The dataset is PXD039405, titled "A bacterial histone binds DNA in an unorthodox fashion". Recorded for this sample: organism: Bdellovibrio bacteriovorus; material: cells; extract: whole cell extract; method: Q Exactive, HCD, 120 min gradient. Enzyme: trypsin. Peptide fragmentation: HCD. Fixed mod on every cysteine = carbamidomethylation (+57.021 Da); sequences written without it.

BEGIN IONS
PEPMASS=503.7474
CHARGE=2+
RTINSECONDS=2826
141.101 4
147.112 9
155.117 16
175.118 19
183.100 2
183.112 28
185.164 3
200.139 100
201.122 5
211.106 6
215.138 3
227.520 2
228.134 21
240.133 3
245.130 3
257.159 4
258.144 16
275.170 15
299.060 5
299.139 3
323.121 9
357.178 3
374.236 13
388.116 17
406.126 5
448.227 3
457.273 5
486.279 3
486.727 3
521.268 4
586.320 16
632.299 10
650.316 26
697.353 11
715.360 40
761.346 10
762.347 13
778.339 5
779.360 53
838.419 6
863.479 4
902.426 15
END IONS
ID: NLEEM(ox)VQK [secure]
Molecular formula: C41H71N11O16S; Calculated monoisotopic mass: 1005.4801 Da; Error: +0.1 ppm; Neutral mass: 1005.480 Da; Order not shown by the fragments: N1-L2
Peak assignments:
y(1) 147.112
y(2) 275.170
y(3) 374.236
y(4) 521.268
y(5) 650.316
y(6) 779.360
b(2) 228.134
b(3) 357.178
y(2)-H2O 257.159
y(2)-NH3 258.144
y(4)-CH4SO 457.273
y(5)-CH4SO 586.320
y(5)-H2O 632.299
y(6)-CH4SO 715.360
y(6)-H2O 761.346
y(6)-NH3 762.347
b(2)-NH3 211.106
a(2) 200.139
int. EEM(ox)-H2O 388.116
int. EEM(ox) 406.126